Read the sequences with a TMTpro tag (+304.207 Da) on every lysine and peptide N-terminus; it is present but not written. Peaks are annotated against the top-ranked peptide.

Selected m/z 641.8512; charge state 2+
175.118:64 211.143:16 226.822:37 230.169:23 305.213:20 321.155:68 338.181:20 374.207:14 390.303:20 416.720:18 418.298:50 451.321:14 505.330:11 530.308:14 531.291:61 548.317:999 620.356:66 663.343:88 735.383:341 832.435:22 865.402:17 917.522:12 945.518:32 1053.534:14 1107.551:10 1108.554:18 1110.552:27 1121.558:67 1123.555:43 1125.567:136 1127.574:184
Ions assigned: 175.118: y1, 211.143: int(PI), 305.213: tag ion, 321.155: y2-NH3, 338.181: y2, 374.207: int(PIY), 390.303: a1, 418.298: b1, 505.330: b2, 530.308: y4-H2O, 531.291: y4-NH3, 548.317: y4, 620.356: b3, 663.343: y5, 735.383: b4, 832.435: b5, 865.402: y7, 917.522: a6, 945.518: b6
Rank 1: LSDDPIYR (99%)
Modifications: only the fixed ones; Elemental formula: C51[13C]7H92N12[15N]2O18; Monoisotopic mass: 1281.6890 Da; Precursor mass error: -0.9 ppm; Share of listed intensity explained: 77%; Bonds covered: 7 of 7; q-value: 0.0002

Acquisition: The protease here was trypsin. Instrument | Orbitrap Fusion Lumos.